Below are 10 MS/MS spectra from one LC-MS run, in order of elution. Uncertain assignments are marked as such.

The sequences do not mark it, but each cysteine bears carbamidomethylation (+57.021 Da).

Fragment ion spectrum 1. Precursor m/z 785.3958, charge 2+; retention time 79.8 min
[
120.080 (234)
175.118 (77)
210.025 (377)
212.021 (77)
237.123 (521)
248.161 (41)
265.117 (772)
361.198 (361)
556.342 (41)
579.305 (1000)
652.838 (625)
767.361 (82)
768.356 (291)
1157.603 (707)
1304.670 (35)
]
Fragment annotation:
579.305 → y9^2
265.117 → b2
1157.603 → y9
652.838 → y10^2
237.123 → a2
361.198 → y2
120.080 → F immonium
175.118 → y1
1304.670 → y10
Peptide: TYFPNAKKEEWR with an M+1 precursor - 85%

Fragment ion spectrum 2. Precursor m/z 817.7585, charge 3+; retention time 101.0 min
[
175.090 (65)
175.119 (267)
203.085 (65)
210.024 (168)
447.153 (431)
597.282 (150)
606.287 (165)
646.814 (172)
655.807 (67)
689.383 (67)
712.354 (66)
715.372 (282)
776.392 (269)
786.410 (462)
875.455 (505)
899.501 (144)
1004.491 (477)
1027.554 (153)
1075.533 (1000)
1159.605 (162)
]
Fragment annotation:
875.455 → b8-18
786.410 → y7
715.372 → y6
776.392 → b14^2
175.119 → y1
646.814 → b12-18^2
606.287 → b11^2
1027.554 → y9
597.282 → b11-18^2
899.501 → y8
655.807 → b12^2
712.354 → b13^2
Peptide: GVSIHRQDCASVLQLAGKEPER with an M+1 precursor - 90%

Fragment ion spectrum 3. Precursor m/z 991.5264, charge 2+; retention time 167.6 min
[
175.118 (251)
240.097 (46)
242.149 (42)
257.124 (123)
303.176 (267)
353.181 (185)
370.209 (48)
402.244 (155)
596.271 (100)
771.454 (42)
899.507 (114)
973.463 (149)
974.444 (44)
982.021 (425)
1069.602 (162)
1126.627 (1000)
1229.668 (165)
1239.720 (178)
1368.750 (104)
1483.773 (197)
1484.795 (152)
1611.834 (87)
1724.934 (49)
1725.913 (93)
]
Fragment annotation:
1126.627 → y10
982.021 → p-18^2
303.176 → y2
175.118 → y1
1483.773 → y13
353.181 → b3-17
1239.720 → y11
1069.602 → y9
402.244 → y3
257.124 → b2
899.507 → y7
1368.750 → y12
596.271 → b5-17
1611.834 → y14
1724.934 → y15
370.209 → b3
240.097 → b2-17
242.149 → internal QL
771.454 → y6
Peptide: QQLQDEIGGLQQQLVQR with an M+1 precursor - 99%

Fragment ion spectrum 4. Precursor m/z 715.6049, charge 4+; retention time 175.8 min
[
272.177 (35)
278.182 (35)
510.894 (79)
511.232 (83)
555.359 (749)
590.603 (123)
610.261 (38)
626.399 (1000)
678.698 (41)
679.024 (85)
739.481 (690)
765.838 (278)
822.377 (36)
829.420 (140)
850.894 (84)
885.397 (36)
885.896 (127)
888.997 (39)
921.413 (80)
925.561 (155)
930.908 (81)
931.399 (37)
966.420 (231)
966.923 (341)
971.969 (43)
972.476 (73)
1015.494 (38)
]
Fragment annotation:
626.399 → y6
555.359 → y5
739.481 → y7
966.923 → b16^2 iso1
765.838 → b12^2
966.420 → b16^2
925.561 → y8
850.894 → b14^2
511.232 → b12^3 iso1
930.908 → b15^2
510.894 → b12^3
610.261 → b9^2
822.377 → b13^2
278.182 → y5^2
Peptide: HCLVCFHHQPVDIGCAWIAPIGLR with an M+3 precursor - 90%

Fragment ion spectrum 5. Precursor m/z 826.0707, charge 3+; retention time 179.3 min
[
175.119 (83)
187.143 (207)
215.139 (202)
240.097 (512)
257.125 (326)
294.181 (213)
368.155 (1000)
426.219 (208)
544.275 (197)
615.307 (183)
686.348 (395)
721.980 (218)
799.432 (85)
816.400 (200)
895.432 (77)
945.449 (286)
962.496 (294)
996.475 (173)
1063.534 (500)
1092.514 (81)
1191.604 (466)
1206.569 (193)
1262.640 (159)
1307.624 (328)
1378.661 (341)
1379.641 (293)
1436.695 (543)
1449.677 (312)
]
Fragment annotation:
368.155 → b3-17
240.097 → b2-17
1378.661 → y11
1307.624 → y10
257.125 → b2
1449.677 → y12
945.449 → y7
426.219 → y3
816.400 → y6
1206.569 → y9
996.475 → y17^2
175.119 → y1
1092.514 → y8
895.432 → b8-18
Peptide: QQQVTEAQLAATNFEQYVNHR with an M+1 precursor - 98%

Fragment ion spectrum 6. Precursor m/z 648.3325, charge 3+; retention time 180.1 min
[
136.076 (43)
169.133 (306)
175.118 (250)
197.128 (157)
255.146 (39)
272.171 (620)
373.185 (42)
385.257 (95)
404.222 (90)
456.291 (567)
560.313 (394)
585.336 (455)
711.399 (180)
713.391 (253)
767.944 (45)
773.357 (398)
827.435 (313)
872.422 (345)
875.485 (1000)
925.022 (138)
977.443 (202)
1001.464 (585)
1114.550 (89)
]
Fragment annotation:
272.171 → y2
1001.464 → b8
456.291 → y4
585.336 → y5
773.357 → b6
872.422 → b7
827.435 → y7
713.391 → y6
175.118 → y1
385.257 → y3
1114.550 → b9
255.146 → y2-17
Peptide: DSDRWLVELNQEAIPR with an M+2 precursor - 99%

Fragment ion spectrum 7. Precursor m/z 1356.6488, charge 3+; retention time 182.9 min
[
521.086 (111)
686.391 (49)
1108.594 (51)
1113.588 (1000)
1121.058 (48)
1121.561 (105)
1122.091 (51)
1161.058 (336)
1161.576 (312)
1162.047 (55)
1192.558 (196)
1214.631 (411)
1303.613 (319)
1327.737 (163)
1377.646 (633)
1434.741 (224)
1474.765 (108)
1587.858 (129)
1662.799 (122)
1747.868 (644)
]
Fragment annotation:
1113.588 → y11
1214.631 → y12
1303.613 → b12
1327.737 → y13
1587.858 → y15
1474.765 → y14
686.391 → y6
Peptide: FVVGHLCSSSTQPASDIYEDEGVIM[Oxidation]ITPAATSPEITAR with an M+2 precursor - 60%

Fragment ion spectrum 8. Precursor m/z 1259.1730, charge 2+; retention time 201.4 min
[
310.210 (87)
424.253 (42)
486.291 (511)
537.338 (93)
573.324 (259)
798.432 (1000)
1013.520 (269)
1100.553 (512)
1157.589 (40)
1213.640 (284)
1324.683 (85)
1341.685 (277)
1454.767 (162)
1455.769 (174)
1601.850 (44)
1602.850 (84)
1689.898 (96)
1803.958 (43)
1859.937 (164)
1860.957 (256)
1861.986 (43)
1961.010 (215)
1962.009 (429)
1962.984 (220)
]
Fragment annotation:
798.432 → y7
1100.553 → y11
486.291 → y4
1962.009 → y19 iso1
1213.640 → y12
1341.685 → y13
1013.520 → y10
573.324 → y5
1961.010 → y19
1455.769 → y14 iso1
1859.937 → y18
1454.767 → y14
537.338 → b6-18
310.210 → b3-18
1324.683 → y13-17
1602.850 → y15 iso1
1601.850 → y15
Peptide: LTLAGVTGNSFIQLSGGTPQSPELK with an M+2 precursor - 90%

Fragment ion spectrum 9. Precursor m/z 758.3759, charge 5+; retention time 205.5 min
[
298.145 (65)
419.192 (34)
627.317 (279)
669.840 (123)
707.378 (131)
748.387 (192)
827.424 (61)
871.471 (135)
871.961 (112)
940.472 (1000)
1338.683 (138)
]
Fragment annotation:
940.472 → y17^2
627.317 → y17^3
748.387 → b6
1338.683 → y12
707.378 → y7-18
669.840 → y12^2
827.424 → y15^2
Peptide: YVDKIEPAEGETLADYLPEAMLPLKCDELAAHGK with an M+1 precursor - 60%

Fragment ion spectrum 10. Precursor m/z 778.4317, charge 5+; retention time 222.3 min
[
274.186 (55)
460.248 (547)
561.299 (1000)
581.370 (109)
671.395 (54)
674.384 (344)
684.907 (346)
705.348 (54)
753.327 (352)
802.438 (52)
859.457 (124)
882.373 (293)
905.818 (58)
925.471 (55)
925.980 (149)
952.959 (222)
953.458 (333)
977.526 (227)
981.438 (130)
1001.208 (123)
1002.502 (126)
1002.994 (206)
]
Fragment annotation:
561.299 → y5
460.248 → y4
674.384 → y6
859.457 → y9
274.186 → y2
802.438 → y8
Peptide: VIPLGSLLWLSTTRPDGSPVIRPVGAQDTGGAITGEVR with an M+2 precursor - 25% / VIPLGSLLWLSTTRPDGTPVVRPVGAQDTGGAITGEVR with an M+2 precursor - 25% / VIPLGSLLWLSTTRPDGSPVVRPVAAQDTGGAITGEVR with an M+2 precursor - 10%

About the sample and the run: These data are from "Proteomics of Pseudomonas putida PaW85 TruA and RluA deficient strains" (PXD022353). Organism(s): Pseudomonas putida KT2440. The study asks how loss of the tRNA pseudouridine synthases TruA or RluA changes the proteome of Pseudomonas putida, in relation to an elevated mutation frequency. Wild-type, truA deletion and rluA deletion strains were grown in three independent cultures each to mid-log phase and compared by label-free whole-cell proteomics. The sample: strain: PaW85 (KT2440 isogenic); material: whole cells; genotype: wild type; medium: M9 glucose + casamino acids; time: mid-log phase. The digestion used trypsin. Spectra from LTQ Orbitrap XL.